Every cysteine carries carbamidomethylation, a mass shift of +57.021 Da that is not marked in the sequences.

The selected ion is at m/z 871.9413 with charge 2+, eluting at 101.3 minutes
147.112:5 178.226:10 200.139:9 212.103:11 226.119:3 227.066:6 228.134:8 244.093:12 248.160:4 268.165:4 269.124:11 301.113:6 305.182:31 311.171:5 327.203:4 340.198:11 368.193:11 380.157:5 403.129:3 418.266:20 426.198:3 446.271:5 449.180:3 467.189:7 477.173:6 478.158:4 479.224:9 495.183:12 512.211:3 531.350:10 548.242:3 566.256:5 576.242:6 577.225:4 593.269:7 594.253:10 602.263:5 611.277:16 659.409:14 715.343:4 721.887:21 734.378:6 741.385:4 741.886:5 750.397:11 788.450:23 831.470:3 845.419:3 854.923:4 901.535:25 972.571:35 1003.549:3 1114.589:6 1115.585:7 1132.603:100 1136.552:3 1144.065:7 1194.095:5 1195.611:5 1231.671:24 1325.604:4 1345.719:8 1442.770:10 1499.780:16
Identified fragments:
y1 +K: 147.11
y2 +T: 248.16
y3 +G: 305.18
y4 +L: 418.27
y5 +I: 531.35
y6 +Q: 659.41
y7 +Q[+0.9840]: 788.45
y8 +L: 901.54
y9 +A: 972.57
y10 +C: 1132.60
y11 +V: 1231.67
y12 +N: 1345.72
y13 +P: 1442.77
y13++: 721.89
y14 +G: 1499.78
y14++: 750.40
b2 +DQ: 244.09
b3 +G: 301.11
b5 +PN: 512.21
b6 +V: 611.28
b12: 1325.60
y10-H2O: 1114.59
y10-NH3: 1115.59
y14-H2O++: 741.39
y14-NH3++: 741.89
b2-NH3: 227.07
b4-H2O: 380.16
b5-NH3: 495.18
b6-H2O: 593.27
b6-NH3: 594.25
int(PN): 212.10
int(GPN): 269.12
int(PNV): 311.17
int(GPNV): 368.19
Proposed peptide: DQGPNVCALQ[+0.9840]QILGTK
Probability: 98%
Formula: C73H123N21O26S; Calculated mass: 1741.8669 Da; Precursor mass error: +0.7 ppm; Bonds covered: 14 of 15; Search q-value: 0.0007; Precursor neutral mass: 1741.868 Da; Residues whose order the peaks leave open: D1-Q2

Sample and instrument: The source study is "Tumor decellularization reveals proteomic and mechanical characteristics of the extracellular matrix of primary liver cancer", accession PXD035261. Organism(s): Homo sapiens. The study characterizes the extracellular matrix of primary liver cancers (hepatocellular carcinoma and cholangiocarcinoma) by decellularizing tumor and adjacent liver tissue and profiling the matrix proteome, alongside mechanical testing. Tumor and adjacent non-tumor matrix scaffolds from patients were analyzed by label-free proteomics, some with repeat injections. The protease here was trypsin. Spectra were acquired by HCD fragmentation; the instrument was Orbitrap Fusion Lumos.